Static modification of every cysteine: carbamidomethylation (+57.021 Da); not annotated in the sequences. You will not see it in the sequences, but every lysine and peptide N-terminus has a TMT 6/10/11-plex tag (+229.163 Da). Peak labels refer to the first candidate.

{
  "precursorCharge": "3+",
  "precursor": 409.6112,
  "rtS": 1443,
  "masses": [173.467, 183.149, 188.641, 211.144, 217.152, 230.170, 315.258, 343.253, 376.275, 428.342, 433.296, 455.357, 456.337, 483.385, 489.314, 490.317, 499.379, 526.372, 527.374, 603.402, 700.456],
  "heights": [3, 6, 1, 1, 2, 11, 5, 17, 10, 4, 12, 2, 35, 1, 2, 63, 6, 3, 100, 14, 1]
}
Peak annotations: 376.275 -> y1 +K, 188.641 -> y1++, 433.296 -> y2 +G, 217.152 -> y2++, 490.317 -> y3 +G, 603.402 -> y4 +L, 700.456 -> y5 +P, 343.253 -> b1 +L, 456.337 -> b2 +I, 527.374 -> b3 +A, 315.258 -> a1, 428.342 -> a2, 499.379 -> a3, 183.149 -> internal PL-CO, 211.144 -> internal PL, 230.170 -> cleaved tag
ID: LIAPLGGK
Confidence in the match: 0.99
Chemical formula: C52[13C]8H105N11[15N]2O13
Theoretical neutral mass: 1225.8164 Da
Bonds covered: 7 of 7
Protein: Protein transport protein SEC24 (CTHT_0048450, G0SB06)
Position in protein: 463-470

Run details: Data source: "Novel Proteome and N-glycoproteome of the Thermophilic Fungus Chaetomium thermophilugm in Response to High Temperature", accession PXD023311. The analysed material came from Thermochaetoides thermophila. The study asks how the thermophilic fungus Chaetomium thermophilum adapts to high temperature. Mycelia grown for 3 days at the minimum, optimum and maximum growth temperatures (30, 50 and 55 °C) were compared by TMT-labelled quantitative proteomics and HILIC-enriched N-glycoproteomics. The sample: strain: CGMCC 3.17990; material: mycelium; medium: CCM medium; time: 3 days growth; temperature: 30, 50 and 55 °C mixed in one TMT set; fraction: 13. Protease: trypsin. Fragmentation: HCD; instrument: Q Exactive Plus.